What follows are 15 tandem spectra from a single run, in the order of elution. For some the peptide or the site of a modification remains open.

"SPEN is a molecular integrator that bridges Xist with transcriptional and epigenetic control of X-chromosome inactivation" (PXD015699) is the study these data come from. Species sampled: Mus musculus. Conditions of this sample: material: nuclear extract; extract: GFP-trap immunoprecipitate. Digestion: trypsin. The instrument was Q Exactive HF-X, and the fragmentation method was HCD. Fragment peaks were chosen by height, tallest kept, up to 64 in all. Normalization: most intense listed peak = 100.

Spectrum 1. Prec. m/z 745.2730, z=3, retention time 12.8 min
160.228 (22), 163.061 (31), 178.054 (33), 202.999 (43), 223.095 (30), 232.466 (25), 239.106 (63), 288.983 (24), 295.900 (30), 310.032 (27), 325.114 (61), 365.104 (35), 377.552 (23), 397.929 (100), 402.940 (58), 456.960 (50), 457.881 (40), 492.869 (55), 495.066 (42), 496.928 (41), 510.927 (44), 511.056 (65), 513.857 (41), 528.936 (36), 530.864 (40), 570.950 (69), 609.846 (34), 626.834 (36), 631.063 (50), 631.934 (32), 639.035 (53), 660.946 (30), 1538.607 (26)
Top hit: no reliable match

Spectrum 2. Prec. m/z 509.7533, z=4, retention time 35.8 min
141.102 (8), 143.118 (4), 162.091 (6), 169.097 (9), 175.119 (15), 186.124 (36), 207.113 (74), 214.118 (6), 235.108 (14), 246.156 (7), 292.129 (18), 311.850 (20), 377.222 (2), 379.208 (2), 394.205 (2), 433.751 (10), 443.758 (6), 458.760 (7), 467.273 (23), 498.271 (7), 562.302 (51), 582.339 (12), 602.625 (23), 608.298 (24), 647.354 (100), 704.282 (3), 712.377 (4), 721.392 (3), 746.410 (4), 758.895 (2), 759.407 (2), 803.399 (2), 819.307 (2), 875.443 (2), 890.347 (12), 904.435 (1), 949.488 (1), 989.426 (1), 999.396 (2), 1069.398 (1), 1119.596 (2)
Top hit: unassigned

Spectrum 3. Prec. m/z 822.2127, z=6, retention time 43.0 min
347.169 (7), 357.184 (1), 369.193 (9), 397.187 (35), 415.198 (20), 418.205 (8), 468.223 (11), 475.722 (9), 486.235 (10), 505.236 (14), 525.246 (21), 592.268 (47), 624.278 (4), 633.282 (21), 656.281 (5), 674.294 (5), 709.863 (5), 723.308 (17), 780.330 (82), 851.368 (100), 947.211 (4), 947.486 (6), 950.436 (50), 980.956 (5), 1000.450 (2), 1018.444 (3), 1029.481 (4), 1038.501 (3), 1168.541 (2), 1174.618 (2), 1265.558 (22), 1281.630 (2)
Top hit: no confident match

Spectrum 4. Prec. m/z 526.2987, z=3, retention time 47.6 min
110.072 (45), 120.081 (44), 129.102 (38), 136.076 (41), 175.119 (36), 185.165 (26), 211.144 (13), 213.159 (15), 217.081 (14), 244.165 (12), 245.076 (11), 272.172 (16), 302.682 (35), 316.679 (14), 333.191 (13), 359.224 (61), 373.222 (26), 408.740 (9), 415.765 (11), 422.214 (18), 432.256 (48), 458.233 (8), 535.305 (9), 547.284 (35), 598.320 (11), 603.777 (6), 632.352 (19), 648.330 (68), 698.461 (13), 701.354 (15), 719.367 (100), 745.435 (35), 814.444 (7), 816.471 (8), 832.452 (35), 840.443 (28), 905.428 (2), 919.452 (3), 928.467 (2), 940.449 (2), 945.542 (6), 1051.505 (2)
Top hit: unknown

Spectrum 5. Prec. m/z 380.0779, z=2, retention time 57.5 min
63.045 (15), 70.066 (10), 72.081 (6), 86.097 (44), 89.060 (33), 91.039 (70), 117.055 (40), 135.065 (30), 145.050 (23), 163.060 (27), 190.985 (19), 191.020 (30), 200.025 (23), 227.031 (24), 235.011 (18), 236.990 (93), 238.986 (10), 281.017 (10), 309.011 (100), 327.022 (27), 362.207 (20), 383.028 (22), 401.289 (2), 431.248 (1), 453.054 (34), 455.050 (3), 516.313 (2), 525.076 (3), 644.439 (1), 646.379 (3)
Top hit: no confident match

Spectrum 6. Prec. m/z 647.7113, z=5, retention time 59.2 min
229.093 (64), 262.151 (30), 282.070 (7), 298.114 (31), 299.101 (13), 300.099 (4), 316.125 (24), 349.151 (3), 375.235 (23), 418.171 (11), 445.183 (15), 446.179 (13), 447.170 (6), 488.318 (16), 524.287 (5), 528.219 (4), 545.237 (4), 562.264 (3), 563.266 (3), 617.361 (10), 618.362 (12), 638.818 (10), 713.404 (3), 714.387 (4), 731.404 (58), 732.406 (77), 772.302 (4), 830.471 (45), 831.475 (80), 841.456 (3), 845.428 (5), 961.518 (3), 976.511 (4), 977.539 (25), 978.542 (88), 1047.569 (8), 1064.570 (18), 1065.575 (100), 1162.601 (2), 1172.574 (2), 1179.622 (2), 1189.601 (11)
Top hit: no reliable match

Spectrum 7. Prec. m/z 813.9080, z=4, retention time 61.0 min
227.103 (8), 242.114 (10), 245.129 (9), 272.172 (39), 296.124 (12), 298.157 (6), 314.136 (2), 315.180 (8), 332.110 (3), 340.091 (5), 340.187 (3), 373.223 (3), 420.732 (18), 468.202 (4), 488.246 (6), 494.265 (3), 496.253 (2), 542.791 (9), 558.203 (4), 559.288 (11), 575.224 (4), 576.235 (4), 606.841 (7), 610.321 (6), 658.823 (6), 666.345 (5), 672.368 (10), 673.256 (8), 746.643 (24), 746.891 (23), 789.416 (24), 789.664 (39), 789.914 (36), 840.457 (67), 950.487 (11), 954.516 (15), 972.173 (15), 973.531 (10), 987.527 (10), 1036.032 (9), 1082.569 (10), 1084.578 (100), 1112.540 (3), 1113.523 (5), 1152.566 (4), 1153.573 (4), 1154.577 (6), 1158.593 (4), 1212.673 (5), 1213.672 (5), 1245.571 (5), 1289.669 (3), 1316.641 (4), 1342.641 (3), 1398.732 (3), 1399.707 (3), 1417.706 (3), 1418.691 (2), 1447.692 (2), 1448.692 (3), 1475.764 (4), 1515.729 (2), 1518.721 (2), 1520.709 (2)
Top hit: no reliable match

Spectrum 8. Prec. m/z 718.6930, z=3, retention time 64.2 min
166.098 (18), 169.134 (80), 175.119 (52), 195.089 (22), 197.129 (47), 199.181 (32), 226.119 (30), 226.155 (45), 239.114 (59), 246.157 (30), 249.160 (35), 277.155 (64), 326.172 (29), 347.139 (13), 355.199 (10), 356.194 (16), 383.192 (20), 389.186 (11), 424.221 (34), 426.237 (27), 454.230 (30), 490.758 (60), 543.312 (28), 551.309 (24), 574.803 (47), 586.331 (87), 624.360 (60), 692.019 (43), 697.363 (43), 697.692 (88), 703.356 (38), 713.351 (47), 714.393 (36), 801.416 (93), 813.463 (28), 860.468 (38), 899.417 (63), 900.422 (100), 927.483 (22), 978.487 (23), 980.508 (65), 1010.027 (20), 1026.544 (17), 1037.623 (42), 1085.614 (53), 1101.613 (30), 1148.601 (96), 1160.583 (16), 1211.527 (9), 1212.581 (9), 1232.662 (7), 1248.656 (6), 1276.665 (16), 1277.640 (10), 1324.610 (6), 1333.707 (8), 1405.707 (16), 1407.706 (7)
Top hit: unknown
Some peaks fit a peptide that may have been co-isolated: ILGGQLMSVSSSLPVEGAPAPQMPHSRK (4+, m/z 719.38): y5 624.360 | y8 980.508 | y10 1148.601 | y12 1276.665 | y13 1405.707

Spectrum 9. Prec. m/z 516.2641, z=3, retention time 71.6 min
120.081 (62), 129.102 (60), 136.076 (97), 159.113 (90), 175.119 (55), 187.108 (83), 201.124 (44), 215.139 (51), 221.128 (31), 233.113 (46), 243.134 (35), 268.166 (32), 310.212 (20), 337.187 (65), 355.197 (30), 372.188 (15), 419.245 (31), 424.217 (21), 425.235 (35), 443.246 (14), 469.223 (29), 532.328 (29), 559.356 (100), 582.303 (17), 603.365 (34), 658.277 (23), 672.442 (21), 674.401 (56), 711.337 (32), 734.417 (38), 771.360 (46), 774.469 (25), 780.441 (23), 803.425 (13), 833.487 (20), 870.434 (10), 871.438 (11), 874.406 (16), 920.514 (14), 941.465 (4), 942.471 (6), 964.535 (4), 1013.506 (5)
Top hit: none found

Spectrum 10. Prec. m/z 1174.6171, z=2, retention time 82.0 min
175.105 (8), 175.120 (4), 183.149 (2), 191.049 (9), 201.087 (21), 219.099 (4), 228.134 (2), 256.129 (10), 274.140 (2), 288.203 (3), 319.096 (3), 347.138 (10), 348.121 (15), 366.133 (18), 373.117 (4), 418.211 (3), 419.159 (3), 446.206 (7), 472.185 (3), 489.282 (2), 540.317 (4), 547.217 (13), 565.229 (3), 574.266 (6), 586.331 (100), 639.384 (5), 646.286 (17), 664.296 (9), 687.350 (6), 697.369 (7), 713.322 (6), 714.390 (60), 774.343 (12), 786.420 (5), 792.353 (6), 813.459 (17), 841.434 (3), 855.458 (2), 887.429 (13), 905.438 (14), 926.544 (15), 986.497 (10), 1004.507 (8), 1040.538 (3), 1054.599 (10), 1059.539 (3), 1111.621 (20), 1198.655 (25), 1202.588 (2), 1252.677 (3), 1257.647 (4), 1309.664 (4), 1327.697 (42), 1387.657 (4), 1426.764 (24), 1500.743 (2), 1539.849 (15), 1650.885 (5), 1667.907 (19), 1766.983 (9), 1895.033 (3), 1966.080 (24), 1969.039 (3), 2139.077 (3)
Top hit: unassigned

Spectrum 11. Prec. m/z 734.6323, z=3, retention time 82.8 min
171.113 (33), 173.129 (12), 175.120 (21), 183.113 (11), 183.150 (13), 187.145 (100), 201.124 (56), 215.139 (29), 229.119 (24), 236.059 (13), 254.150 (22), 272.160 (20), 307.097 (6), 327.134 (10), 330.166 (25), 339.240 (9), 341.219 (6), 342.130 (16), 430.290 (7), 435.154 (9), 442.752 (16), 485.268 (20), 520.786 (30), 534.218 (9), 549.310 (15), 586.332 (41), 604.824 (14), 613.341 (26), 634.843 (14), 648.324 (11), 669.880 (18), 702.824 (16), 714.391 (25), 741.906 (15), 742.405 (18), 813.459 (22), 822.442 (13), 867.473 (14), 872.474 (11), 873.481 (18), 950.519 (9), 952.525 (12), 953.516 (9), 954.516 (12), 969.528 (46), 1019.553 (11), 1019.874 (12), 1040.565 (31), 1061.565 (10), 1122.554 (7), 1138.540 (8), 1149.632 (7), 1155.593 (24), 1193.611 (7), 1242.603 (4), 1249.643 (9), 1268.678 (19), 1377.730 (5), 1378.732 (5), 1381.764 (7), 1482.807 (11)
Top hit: no peptide assigned

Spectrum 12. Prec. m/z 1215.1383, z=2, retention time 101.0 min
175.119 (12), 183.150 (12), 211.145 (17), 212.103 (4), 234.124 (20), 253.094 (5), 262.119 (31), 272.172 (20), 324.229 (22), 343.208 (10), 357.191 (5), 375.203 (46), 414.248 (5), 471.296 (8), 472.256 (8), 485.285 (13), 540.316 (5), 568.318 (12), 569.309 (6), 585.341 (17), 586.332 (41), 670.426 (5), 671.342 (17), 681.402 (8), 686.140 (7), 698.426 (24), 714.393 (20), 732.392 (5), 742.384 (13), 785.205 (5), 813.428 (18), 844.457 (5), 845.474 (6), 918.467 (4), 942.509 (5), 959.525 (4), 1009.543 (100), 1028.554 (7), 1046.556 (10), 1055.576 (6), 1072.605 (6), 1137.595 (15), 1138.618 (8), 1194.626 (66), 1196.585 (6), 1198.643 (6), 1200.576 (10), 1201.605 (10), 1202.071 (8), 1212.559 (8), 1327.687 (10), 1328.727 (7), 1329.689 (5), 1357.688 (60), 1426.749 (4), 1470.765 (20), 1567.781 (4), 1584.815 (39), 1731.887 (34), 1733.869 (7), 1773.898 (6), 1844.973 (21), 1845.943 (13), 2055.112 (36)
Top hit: not identified
Some peaks fit a peptide that may have been co-isolated: NFLPILFNLYGQPVAAGEAAAPR (2+, m/z 1215.16): y1 175.119 | b2 262.119 | y2 272.172 | y3 343.208 | b3 375.203 | y4 414.248 | b4 472.256 | y5 485.285 | b5 585.341 | y7 671.342 | b6 698.426 | y8 742.384 | y11 1009.543 | y12 1137.595 | y13 1194.626 | y14 1357.688 | y15 1470.765 | y16 1584.815 | y17 1731.887 | y18 1844.973 | y20 2055.112

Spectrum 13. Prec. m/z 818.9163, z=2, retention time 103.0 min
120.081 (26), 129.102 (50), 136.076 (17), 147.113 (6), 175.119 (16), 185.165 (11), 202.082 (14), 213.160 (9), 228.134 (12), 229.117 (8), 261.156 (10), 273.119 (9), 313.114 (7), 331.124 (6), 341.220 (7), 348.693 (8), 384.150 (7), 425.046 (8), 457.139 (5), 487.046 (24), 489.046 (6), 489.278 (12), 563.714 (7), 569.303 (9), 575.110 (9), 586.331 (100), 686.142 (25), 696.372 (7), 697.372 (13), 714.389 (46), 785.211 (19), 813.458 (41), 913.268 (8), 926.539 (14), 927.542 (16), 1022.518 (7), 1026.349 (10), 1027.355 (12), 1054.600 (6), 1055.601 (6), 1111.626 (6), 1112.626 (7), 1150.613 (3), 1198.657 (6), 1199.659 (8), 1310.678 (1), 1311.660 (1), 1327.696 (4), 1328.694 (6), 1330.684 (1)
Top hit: not identified

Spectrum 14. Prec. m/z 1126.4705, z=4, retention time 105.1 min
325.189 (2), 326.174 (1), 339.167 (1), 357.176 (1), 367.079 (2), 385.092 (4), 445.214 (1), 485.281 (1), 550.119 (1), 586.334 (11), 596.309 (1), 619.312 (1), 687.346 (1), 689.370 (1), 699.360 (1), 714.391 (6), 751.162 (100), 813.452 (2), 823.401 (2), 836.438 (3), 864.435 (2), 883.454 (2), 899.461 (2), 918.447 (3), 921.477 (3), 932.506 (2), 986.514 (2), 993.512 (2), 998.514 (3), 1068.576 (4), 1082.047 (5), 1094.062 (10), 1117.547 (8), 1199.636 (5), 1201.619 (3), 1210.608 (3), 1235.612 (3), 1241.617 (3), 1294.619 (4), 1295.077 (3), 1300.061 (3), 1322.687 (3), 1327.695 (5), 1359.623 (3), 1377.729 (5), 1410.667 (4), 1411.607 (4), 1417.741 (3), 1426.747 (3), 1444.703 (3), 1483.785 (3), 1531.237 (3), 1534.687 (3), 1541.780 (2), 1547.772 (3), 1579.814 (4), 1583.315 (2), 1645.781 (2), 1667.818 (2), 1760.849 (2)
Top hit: not identified

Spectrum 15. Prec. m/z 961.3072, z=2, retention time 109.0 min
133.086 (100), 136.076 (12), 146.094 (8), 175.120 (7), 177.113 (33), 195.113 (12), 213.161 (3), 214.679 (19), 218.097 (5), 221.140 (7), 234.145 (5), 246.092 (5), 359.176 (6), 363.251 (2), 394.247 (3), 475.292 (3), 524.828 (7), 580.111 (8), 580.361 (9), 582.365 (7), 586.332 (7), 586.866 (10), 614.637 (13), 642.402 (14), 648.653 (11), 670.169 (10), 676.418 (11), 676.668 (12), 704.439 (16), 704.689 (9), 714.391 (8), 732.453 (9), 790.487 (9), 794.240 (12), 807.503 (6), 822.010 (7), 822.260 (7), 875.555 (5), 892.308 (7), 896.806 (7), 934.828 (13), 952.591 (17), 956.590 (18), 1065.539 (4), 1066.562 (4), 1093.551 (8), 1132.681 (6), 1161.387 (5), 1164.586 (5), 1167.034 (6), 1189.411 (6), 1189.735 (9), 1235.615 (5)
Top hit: unassigned